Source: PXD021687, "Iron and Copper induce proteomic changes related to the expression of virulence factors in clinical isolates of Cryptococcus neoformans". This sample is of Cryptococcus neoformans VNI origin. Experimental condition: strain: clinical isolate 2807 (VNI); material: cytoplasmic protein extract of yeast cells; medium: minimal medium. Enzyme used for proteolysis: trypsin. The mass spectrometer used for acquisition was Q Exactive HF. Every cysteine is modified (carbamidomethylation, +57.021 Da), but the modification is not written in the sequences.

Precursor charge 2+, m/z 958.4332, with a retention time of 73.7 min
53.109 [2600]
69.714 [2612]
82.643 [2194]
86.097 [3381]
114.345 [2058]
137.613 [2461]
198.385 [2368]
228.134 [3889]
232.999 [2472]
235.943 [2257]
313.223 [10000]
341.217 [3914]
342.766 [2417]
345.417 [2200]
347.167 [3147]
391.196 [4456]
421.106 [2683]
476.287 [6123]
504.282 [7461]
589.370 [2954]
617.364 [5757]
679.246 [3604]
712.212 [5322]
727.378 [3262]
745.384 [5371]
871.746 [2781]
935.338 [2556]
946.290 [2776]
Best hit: LGGIYLYSNQQGCDGDR
Probability correct: 90%
Theoretical neutral mass: 1914.8530 Da | Bonds covered: 6 of 16 | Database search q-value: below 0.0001 | Organism: Cryptococcus neoformans | Measured neutral mass: 1914.852 Da
Annotated peaks: 347.167 y_3 +GDR; 679.246 y_6 +GCD; 228.134 b_3 +LGG; 341.217 b_4 +I; 504.282 b_5 +Y; 617.364 b_6 +L; 313.223 a_4; 476.287 a_5; 589.370 a_6; 391.196 internal GGIY; 86.097 Imm-L/I